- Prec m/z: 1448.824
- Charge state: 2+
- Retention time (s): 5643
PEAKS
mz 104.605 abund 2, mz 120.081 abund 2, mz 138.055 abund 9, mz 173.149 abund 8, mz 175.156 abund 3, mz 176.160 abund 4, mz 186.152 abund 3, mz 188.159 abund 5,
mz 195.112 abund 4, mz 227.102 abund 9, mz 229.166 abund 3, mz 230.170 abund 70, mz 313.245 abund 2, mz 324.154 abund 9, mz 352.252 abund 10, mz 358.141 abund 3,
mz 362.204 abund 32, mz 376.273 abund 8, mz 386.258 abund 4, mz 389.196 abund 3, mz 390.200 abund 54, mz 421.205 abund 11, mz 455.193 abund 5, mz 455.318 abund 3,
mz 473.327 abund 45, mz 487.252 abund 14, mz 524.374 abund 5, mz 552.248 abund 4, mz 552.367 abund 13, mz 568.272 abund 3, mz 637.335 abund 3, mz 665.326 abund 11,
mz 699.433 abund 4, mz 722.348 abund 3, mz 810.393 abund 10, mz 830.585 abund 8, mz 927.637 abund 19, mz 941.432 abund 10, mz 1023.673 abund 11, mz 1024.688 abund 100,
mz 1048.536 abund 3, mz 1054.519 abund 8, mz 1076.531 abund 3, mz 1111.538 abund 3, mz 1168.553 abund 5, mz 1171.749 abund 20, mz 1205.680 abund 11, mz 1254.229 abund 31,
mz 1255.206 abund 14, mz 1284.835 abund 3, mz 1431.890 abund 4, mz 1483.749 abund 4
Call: [+229.1629]-C[+57.0215]PPPEMLGGPSIFIFPPK[+229.1629]PK[+229.1629]
Assignment confidence: confident
Mods: a TMT 6/10/11-plex tag on the N-terminus, carbamidomethylation on C1, a TMT 6/10/11-plex tag on K18 and a TMT 6/10/11-plex tag on K20; Calculated monoisotopic mass: 2895.6363 Da; Precursor neutral mass: 2895.633 Da
Assignments:
m/z 120.08: imm F
m/z 195.11: internal PP
m/z 227.10: internal PE
m/z 230.17: whole tag
m/z 324.15: internal PPE
m/z 358.14: internal PEM
m/z 362.20: a1
m/z 376.27: y1
m/z 390.20: b1
m/z 421.21: internal PPPE
m/z 455.19: internal PPEM
m/z 455.32: y2-18
m/z 473.33: y2
m/z 487.25: b2
m/z 552.25: internal PPPEM
m/z 552.37: internal PPK[+229.1629]
m/z 568.27: internal PPEML
m/z 665.33: internal PPPEML
m/z 699.43: internal FPPK[+229.1629]
m/z 810.39: b5
m/z 830.59: y3
m/z 927.64: y4
m/z 941.43: b6
m/z 1024.69: y5
m/z 1054.52: b7
m/z 1111.54: b8
m/z 1168.55: b9
m/z 1171.75: y6
m/z 1205.68: y18^2
m/z 1254.23: y19^2
m/z 1284.84: y7
m/z 1431.89: y8

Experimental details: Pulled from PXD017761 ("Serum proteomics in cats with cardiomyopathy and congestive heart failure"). Taxon: Felis catus. The sample: material: serum. Cleaved with trypsin. Data acquired on Q Exactive.